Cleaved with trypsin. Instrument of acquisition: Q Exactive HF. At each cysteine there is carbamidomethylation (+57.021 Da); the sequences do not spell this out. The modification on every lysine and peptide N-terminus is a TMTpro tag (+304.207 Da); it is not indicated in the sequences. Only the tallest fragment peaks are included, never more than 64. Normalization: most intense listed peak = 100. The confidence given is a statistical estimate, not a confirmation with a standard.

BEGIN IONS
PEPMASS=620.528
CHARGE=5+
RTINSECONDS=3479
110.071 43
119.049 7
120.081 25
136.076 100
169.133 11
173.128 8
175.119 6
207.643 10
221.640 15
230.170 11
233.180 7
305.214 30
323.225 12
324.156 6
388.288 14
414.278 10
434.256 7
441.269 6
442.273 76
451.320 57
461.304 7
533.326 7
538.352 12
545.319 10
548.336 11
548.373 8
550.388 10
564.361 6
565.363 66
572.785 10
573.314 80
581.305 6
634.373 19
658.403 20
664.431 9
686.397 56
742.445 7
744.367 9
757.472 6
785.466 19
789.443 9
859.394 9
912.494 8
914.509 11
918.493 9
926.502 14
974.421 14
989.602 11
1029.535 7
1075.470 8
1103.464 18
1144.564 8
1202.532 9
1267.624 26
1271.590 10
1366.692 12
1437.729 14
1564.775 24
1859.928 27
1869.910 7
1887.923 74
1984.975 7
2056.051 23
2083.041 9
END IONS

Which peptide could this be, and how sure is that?
HMLVEDDYTRPPEPVYSTVNK (confident)

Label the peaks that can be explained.
mz,ion
110.07,imm H
136.08,imm Y
221.64,b1 2+
305.21,whole tag
324.16,internal-PPE
414.28,a1
442.27,b1
451.32,y1
545.32,a2
548.34,y2-NH3
565.36,y2
572.79,b7 2+
573.31,b2
658.40,a3
664.43,y3
686.40,b3
757.47,a4
785.47,b4
914.51,b5
1029.54,b6
1144.56,b7
1267.62,b19 2+
1564.78,b10
1859.93,a13
1869.91,b13-H2O
1887.92,b13
1984.98,b14

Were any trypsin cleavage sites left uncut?
None present.